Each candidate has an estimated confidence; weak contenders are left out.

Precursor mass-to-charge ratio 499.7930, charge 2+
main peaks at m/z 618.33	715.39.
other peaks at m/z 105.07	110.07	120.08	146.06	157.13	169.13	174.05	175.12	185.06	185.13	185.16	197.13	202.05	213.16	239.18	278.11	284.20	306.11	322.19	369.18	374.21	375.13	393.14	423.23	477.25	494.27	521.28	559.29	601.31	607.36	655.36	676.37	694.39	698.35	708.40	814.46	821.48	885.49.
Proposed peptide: LAVPPFAQR - 99%
Mods: none
Elemental formula: C47H75N13O11
Bond coverage: 7 of 8
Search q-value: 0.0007
Neutral mass: 997.571 Da
Residues the ladder does not order: A7-Q8
Marked peaks:
ion	m/z
imm F	120.08
a2	157.13
int(VP-CO)	169.13
y1	175.12
b2	185.13
int(VP)	197.13
b3	284.20
y3	374.21
y4	521.28
y5-NH3	601.31
b6-H2O	607.36
y5	618.33
y6	715.39
y7	814.46
y8	885.49

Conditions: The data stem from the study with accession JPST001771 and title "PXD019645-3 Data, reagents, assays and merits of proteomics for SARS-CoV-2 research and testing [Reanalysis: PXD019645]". Recorded for this sample: material: cells. The digesting enzyme was trypsin. For these measurements the instrument was Orbitrap Fusion Lumos.